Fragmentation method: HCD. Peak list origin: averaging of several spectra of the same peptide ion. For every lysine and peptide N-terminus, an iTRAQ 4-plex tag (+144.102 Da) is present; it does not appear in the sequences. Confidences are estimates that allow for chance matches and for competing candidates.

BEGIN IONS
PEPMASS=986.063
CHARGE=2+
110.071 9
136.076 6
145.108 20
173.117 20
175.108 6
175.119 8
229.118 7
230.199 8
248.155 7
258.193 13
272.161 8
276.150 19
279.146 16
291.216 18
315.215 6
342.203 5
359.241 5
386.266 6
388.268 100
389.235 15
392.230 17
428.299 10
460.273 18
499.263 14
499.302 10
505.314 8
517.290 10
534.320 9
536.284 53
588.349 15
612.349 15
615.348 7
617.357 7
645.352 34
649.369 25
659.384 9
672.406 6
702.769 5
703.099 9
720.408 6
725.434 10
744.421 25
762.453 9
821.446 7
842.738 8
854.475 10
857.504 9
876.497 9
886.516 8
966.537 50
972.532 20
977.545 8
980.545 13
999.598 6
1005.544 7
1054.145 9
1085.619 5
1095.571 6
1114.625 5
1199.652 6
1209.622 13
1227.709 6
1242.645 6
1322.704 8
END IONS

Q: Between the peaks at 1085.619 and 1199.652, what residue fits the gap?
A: The step is 114.033; asparagine (N) has residue mass 114.043 and matches it.

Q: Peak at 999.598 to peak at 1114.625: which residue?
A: For a gap of 115.027, the match is aspartate (D), with residue mass 115.027.

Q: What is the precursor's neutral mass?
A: A neutral mass of 1970.111 Da follows from (m/z − 1.00728) × 2.

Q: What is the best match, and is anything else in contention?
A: MIAGQVLDINLAAEPK (secure, 99%)

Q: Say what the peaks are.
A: 291.216 y1 +K, 388.268 y2 +P, 588.349 y4 +AE, 659.384 y5 +A, 886.516 y7 +NL, 999.598 y8 +I, 1114.625 y9 +D, 1227.709 y10 +L, 276.150 b1 +M, 389.235 b2 +I, 460.273 b3 +A, 517.290 b4 +G, 645.352 b5 +Q, 744.421 b6 +V, 857.504 b7 +L, 972.532 b8 +D, 1085.619 b9 +I, 1199.652 b10 +N, 499.302 y3-18, 248.155 a1, 617.357 a5, 977.545 precursor-17^2, 229.118 int. LD, 342.203 int. LDI, 145.108 cleaved tag